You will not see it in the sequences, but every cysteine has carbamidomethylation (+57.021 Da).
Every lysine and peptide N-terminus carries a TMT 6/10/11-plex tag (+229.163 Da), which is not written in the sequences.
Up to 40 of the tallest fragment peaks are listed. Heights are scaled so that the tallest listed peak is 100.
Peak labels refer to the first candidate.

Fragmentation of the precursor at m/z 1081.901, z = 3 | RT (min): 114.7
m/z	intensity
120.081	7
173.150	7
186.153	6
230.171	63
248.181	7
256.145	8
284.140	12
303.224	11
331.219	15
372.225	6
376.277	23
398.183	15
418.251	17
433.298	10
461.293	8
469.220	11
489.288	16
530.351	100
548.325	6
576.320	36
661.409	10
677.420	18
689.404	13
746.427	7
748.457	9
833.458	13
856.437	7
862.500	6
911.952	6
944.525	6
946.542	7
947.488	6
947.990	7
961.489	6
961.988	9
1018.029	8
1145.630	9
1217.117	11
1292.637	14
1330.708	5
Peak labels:
376.277	y1
433.298	y2
530.351	y3
677.420	y4
748.457	y5
862.500	y6
1145.630	y8
331.219	b1
418.251	b2
489.288	b3
576.320	b4
689.404	b5
746.427	b6
833.458	b7
946.542	b8
1292.637	b11
303.224	a1
461.293	a3
548.325	a4
661.409	a5
256.145	internal PW-CO
284.140	internal PW
398.183	internal PWN
469.220	internal PWNA
120.081	F immonium
230.171	cleaved tag
Candidate sequences:
* TSASIGSLCADARM(ox)YGVLPWNAFPGK	0.99
PTMs: oxidation on M14
Formula: C139[13C]8H229N35[15N]2O41S2
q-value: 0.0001

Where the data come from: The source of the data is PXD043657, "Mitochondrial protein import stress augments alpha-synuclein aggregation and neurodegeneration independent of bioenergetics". The sample originates from Mus musculus. The sample: material: spinal cord, Triton X-100 insoluble fraction; extract: 0.5% Triton X-100 insoluble fraction. Enzymatic digestion was performed using trypsin. Acquisition instrument: Orbitrap Fusion Lumos.